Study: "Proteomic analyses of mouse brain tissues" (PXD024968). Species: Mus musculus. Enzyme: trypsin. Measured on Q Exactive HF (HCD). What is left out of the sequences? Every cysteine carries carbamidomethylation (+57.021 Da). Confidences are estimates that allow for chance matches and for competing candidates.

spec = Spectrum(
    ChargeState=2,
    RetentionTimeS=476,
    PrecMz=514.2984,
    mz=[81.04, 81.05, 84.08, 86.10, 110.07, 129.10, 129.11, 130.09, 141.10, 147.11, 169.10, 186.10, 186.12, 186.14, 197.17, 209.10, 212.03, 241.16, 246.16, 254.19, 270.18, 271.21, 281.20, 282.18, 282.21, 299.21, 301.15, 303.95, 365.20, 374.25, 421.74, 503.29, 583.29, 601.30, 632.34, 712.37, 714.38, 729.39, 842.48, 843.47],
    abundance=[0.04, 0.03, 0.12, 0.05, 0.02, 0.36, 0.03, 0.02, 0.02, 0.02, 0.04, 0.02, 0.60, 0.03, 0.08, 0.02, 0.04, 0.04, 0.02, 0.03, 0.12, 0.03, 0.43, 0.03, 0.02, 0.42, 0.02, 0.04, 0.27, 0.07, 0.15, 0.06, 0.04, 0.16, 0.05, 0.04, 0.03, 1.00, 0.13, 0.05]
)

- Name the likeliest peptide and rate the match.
  #1 GKLPEEARK (prob. 99%)

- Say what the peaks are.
  84.08 = imm K-NH3, 86.10 = imm L/I, 129.10 = y1-H2O, 129.11 = imm R, 130.09 = y1-NH3, 147.11 = y1, 169.10 = b2-NH3, 186.12 = b2, 271.21 = a3, 281.20 = b3-H2O, 299.21 = b3, 365.20 = y6^2+, 374.25 = y3, 421.74 = y7^2+, 503.29 = y4, 632.34 = y5, 729.39 = y6

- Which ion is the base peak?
  m/z 729.39, ion y6, the last 6 residues (PEEARK), charge 1+.